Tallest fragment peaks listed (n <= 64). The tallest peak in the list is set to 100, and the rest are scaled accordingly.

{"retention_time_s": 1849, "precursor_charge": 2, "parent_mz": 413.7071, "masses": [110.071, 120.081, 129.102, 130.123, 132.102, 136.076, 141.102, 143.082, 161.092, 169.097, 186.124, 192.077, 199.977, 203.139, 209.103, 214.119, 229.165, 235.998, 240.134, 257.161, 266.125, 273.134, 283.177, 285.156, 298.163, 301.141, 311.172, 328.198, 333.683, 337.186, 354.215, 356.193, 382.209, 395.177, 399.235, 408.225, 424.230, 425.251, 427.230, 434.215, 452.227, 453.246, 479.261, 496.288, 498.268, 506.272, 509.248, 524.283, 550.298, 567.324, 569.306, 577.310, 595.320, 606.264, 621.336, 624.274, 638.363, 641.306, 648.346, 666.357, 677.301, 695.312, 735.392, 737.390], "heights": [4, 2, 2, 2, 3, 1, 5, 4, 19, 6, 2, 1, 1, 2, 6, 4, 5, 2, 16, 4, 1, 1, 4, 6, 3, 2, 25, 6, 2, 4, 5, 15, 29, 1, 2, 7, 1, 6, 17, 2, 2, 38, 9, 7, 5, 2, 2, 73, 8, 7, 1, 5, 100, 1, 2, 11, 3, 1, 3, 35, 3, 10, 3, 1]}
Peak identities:
110.071	imm H
132.102	y1
203.139	y2
209.103	b2
266.125	b3
424.230	a5
434.215	b5-H2O
452.227	b5
509.248	b6
606.264	b7-H2O
624.274	b7
677.301	b8-H2O
695.312	b8
Putative IDs:
* AHGSVGDAI	0.90
Mods: none
Elemental formula: C34H55N11O13
Calculated mass: 825.3981 Da
Bonds covered: 6 of 8
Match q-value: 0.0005
Organism: Homo sapiens
Residues the ladder does not order: A1-H2, S4-V5

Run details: Biological source: Homo sapiens. HLA class I immunopeptidomics of primary colorectal tumours was combined with matched RNA-seq. The aim was to find tumour-associated and aberrantly expressed tumour-specific antigens, and to test whether microsatellite-stable tumours are antigen poor compared with microsatellite-unstable ones. Each tumour gave one immunoprecipitation, injected twice. The peptides were measured without protease digestion. The experiment used Orbitrap Ascend as its mass spectrometer.